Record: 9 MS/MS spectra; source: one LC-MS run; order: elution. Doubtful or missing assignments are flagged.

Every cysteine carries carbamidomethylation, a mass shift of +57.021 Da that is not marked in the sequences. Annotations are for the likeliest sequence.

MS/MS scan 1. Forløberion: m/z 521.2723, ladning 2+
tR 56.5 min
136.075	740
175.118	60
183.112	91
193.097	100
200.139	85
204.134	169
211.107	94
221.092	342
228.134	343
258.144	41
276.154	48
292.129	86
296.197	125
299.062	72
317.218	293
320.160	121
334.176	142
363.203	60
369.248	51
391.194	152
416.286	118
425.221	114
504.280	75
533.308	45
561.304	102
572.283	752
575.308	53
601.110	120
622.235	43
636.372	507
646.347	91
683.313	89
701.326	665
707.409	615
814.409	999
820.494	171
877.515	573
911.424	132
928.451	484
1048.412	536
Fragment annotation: y1 +R (175.118) | y4 +FSY (572.283) | y5 +E (701.326) | y6 +L (814.409) | y7 +N (928.451) | b2 +LN (228.134) | y5-H2O (683.313) | y7-NH3 (911.424) | b2-NH3 (211.107) | a2 (200.139) | imm Y (136.075)
First choice: LNLEFSYR (prob. 99%)
Probably co-isolated: YGLAGYVIGK (2+, m/z 520.79): y2 (204.134) | b2 (221.092) | y3 (317.218) | b3 (334.176) | y4 (416.286) | y6 (636.372) | y7 (707.409) | y8 (820.494) | y9 (877.515)

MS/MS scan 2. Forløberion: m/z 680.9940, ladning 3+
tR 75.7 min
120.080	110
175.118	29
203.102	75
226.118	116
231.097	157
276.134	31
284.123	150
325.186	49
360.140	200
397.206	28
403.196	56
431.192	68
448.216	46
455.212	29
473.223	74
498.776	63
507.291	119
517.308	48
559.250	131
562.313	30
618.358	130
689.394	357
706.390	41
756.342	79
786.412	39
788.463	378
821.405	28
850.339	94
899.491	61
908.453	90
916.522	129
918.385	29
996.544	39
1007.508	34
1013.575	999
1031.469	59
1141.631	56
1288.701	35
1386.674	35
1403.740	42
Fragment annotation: y1 +R (175.118) | y5++ (325.186) | y6 +G (706.390) | y7 +D (821.405) | y8 +S (908.453) | y9 +V (1007.508) | b7 (850.339) | imm F (120.080)
First choice: FHDGTEYIAVSDGFVEVR (prob. 90%)

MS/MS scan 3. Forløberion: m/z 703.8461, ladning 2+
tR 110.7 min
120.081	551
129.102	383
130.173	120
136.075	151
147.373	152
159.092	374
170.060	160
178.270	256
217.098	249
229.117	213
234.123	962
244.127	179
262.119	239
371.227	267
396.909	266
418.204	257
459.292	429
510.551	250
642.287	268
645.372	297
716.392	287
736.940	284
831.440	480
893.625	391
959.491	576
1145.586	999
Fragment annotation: y4 (459.292) | y5 +W (645.372) | y7 +DA (831.440) | y8 +Q (959.491) | y9 +W (1145.586) | b2 +NF (262.119) | y1-H2O (129.102) | y3-NH3 (371.227) | a2 (234.123) | imm F (120.081) | imm W (159.092)
First choice: NFWQDAWAQLK (prob. 99%)

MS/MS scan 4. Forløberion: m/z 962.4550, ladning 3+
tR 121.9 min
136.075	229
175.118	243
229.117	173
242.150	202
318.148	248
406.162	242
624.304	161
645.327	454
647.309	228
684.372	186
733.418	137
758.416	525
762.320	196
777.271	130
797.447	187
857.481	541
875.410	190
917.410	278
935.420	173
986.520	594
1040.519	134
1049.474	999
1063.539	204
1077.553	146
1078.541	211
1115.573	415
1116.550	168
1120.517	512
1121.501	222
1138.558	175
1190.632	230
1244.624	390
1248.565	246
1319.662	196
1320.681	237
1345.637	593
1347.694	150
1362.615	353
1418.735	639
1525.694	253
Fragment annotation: y1 +R (175.118) | y5 (647.309) | y6 +D (762.320) | y7 +I (875.410) | y9 +SS (1049.474) | y10 +A (1120.517) | y11 +Q (1248.565) | y12 +N (1362.615) | y13 +Y (1525.694) | b2 +IQ (242.150) | b9 (935.420) | b9-H2O (917.410) | imm Y (136.075)
First choice: IQAM(+15.99)GTDTTLQALYNQASSIDDELDR (prob. 90%)
Probably co-isolated: IGM(+15.99)ISEIVHLEETATEEEVLNELNR (3+, m/z 962.15): b3 (318.148) | y5 (645.327) | y6 (758.416) | y7 (857.481) | y8 (986.520) | y9 (1115.573)

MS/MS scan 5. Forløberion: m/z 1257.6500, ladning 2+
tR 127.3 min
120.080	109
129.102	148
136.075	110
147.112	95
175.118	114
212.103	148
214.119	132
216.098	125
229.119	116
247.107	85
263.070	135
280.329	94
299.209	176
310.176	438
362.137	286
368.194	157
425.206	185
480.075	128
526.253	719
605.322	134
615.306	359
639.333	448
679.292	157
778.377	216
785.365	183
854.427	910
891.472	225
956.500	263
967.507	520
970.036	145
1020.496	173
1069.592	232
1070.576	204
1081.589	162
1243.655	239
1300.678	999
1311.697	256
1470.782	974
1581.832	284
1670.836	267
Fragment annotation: y1 +K (147.112) | y2 +Y (310.176) | y3 +D (425.206) | y4 +T (526.253) | y5 +I (639.333) | y7 +SQ (854.427) | y8 +L (967.507) | y10 +YL (1243.655) | y11 +G (1300.678) | y13 +GL (1470.782) | b3 +VGG (214.119) | b10-H2O (785.365) | a2 (129.102) | internal SQ (216.098) | imm Y (136.075)
First choice: VGGIGTGGGM(+15.99)IQGLGYLLSQITDYK (prob. 90%)

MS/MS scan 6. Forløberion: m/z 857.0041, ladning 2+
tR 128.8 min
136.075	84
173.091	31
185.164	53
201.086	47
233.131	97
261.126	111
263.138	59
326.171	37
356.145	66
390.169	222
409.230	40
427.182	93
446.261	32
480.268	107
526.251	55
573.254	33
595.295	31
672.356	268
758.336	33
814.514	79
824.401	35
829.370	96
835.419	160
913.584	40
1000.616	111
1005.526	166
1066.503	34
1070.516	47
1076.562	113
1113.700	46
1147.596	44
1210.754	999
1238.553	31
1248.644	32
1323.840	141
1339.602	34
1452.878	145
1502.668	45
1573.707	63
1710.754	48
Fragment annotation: y8 (814.514) | y9 +V (913.584) | y10 +S (1000.616) | y11 +L (1113.700) | y12 +P (1210.754) | y13 +L (1323.840) | y14 +E (1452.878) | b2 +M(+15.99)I (261.126) | b3 +E (390.169) | b3-CH4SO (326.171) | a2 (233.131)
First choice: M(+15.99)IELPLSVSVIIGGIR (prob. 90%)

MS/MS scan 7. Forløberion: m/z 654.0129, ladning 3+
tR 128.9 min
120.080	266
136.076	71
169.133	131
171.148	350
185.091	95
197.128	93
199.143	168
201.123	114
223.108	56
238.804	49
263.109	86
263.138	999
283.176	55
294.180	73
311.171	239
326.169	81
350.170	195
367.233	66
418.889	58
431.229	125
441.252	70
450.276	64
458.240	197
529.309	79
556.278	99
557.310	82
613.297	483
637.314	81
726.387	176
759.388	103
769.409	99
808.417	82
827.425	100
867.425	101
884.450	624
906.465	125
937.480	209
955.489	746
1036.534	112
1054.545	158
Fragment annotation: y2 +FK (294.180) | y3 +F (441.252) | y4 +D (556.278) | y5 +G (613.297) | y6 +I (726.387) | y7 +T (827.425) | y8 +G (884.450) | y9 +A (955.489) | y10 +V (1054.545) | b2 +VV (199.143) | b8 (906.465) | y8-NH3 (867.425) | y9-H2O (937.480) | y10-H2O (1036.534) | b4-H2O (431.229) | a2 (171.148) | internal PV-CO (169.133) | internal PV (197.128) | internal PVN (311.171) | internal VSY (350.170) | internal PVNF (458.240) | internal PVNFV (557.310) | imm F (120.080) | imm Y (136.076)
First choice: VVSYPVNFVAGTIGDFFK (prob. 99%)

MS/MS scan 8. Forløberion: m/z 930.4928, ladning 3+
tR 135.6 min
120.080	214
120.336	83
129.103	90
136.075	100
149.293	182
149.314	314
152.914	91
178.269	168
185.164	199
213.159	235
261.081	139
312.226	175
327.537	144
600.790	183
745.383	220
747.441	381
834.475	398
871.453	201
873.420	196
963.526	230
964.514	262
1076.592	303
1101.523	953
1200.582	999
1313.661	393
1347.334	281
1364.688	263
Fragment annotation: y7 (747.441) | y8 +S (834.475) | y9 +E (963.526) | y10 +I (1076.592) | b7 (873.420) | b9 +ID (1101.523) | b10 +V (1200.582) | b11 +L (1313.661) | y1-H2O (129.103) | internal VL-CO (185.164) | internal VL (213.159) | imm F (120.080) | imm Y (136.075)
First choice: LPQQYNEIDVLITDAIESPGVFSIK (prob. 90%)

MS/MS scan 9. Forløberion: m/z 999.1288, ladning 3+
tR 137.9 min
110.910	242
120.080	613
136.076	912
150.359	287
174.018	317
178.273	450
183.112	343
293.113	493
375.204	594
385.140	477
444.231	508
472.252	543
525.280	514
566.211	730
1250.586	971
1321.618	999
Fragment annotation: y11 (1250.586) | y12 +A (1321.618) | b5 (566.211) | internal YE (293.113) | internal FIN (375.204) | imm F (120.080) | imm Y (136.076)
First choice: SDYEAFINFLNQMTAGNFDLTEETPK (prob. 60%); or other (prob. 40%)

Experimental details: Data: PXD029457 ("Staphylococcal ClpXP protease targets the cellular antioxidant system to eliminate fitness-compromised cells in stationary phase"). The sample comes from Staphylococcus aureus. Digestion was done with trypsin. The instrument was Orbitrap Fusion Lumos.